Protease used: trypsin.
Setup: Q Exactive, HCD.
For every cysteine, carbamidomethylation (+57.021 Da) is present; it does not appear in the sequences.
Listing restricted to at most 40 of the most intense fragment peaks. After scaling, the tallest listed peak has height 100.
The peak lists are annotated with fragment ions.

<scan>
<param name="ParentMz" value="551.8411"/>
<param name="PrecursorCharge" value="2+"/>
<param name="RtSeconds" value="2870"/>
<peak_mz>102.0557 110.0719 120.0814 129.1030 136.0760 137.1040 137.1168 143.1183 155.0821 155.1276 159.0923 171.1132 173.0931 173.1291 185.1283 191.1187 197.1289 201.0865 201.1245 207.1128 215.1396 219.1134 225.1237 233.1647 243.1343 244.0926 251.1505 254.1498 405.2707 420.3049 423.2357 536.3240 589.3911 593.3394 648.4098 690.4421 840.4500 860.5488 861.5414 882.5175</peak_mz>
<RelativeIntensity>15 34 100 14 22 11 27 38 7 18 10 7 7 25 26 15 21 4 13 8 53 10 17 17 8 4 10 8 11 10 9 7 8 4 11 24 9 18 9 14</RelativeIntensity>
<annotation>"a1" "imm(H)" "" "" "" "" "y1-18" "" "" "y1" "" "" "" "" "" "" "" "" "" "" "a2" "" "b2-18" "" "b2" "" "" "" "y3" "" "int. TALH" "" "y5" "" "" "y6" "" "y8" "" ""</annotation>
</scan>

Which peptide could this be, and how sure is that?
ELGITALHIK(+8)
Assignment confidence: near certain

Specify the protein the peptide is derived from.
Small ribosomal subunit protein uS11 (RPS14, P62263, Homo sapiens), residues 87 to 96.

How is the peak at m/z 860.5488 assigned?
mz=860.5488; ion=y8; description=the last 8 residues (GITALHIK), charge 1+

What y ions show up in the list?
y1, y3, y5, y6 and y8.

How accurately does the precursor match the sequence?
The calculated m/z equals 551.8391; accordingly, the error equals +3.5 ppm.